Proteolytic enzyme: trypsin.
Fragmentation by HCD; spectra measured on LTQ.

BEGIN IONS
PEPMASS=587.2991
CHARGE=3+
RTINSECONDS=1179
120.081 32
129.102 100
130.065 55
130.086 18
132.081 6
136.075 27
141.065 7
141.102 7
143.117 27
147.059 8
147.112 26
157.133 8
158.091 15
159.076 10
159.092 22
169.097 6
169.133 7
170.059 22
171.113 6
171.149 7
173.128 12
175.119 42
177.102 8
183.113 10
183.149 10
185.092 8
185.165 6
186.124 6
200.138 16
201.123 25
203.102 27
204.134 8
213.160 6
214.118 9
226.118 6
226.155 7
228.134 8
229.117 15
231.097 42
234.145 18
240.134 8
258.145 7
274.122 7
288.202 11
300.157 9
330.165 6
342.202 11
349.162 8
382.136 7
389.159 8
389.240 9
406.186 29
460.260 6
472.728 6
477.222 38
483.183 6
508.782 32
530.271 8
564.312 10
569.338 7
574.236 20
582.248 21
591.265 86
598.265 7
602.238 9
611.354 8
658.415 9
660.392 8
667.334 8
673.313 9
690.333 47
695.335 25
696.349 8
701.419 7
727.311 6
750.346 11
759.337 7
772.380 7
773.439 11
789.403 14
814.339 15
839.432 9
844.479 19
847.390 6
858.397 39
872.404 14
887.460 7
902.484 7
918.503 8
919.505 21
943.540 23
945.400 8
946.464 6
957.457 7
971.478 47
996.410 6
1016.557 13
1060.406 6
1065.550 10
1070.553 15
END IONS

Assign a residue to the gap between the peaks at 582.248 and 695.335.
The peaks are 113.087 apart, matching leucine or isoleucine (L/I) with residue mass 113.084.

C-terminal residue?
Residue: arginine (R).

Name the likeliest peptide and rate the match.
VTDEHIYLVVNAGC[Propionamide]R
Confidence in the match: 90%

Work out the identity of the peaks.
imm. Y 136.075, y1-NH3 158.091, a2 173.128, y1 175.119, b2-H2O 183.113, b2 201.123, y2 349.162, internal DEH 382.136, y3-NH3 389.159, y3 406.186, y4 477.222, internal TDEH 483.183, y5-NH3 574.236, b5 582.248, y5 591.265, a6 667.334, y6-NH3 673.313, y6 690.333, b6 695.335, y7-NH3 772.380, y7 789.403, b7 858.397, y8 902.484, b8 971.478, y9 1065.550, b9 1070.553

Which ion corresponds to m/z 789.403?
m/z 789.403 = y7; the last 7 residues (VVNAGCR), charge 1+.